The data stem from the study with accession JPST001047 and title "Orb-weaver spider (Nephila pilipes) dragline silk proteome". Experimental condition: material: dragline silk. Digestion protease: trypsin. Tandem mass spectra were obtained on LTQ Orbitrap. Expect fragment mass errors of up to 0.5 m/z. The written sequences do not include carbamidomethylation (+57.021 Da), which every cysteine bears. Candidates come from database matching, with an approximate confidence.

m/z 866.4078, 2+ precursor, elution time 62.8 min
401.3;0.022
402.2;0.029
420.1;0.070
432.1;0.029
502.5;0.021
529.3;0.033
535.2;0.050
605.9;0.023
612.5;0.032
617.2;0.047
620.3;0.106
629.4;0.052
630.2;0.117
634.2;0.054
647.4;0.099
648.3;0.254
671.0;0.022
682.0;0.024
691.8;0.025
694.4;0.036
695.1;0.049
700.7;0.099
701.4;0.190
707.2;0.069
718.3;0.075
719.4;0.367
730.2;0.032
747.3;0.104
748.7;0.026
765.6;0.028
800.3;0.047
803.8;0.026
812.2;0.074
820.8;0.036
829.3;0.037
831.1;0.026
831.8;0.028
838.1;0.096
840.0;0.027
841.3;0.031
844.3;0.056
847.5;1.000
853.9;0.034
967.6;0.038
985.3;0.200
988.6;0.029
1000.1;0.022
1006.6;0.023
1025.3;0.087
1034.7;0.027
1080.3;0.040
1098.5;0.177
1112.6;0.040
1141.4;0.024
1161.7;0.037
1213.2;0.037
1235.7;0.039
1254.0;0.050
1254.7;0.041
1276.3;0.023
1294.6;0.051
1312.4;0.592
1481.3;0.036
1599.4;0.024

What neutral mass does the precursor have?
1730.801 Da, which is the difference m/z − 1.00728 multiplied by 2.

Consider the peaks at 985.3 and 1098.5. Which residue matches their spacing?
The residue mass of leucine or isoleucine (L/I) is 113.1, which matches the gap of 113.2.

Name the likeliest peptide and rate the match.
  YSNIGVIDYSTVGETN (prob. 99%)

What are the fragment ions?
420.1 (y4); 535.2 (b5); 617.2 (b6-NH3); 620.3 (y6); 634.2 (b6); 707.2 (y7); 719.4 (a7); 747.3 (b7); 844.3 (b8-H2O); 985.3 (y9); 1025.3 (b9); 1080.3 (y10-H2O); 1098.5 (y10); 1112.6 (b10); 1294.6 (b12-H2O)

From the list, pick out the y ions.
y4, y6, y7, y9 and y10.

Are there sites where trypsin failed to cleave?
None present.

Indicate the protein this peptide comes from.
Major ampullate spidroin 3C variant 1 (MaSp3C1, A0A8X6USJ2), residues 2654 to 2669.